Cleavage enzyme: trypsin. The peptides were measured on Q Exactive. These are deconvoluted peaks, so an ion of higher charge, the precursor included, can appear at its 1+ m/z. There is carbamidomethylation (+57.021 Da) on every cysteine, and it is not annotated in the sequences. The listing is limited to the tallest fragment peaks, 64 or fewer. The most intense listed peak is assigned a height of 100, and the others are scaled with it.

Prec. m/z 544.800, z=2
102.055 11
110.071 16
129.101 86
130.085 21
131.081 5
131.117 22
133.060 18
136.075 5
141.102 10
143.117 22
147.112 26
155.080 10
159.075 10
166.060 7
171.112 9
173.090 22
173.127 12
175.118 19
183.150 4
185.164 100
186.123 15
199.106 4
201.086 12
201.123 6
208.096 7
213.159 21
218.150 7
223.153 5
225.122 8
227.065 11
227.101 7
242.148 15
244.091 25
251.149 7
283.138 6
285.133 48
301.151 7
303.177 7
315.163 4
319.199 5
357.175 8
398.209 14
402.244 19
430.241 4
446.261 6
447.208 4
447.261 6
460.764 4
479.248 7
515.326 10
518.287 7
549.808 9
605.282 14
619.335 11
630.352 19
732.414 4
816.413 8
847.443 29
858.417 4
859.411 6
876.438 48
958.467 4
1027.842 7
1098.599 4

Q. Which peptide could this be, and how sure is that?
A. IQDLTAGATAK, 99%

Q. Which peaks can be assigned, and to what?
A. 147.112: y1+ +K | 218.150: y2+ +A | 319.199: y3+ +T | 447.261: y5+ +GA | 518.287: y6+ +A | 619.335: y7+ +T | 732.414: y8+ +L | 847.443: y9+ +D | 242.148: b2+ +IQ | 357.175: b3+ +D | 129.101: y1-H2O+ | 130.085: y1-NH3+ | 201.123: y2-NH3+ | 958.467: y10-NH3+ | 479.248: y10-H2O++ | 225.122: b2-NH3+

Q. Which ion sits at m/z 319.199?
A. m/z 319.199 is assigned as y3+, that is, the last 3 residues (TAK), charge 1+.

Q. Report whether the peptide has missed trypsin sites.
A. Missed sites: 0.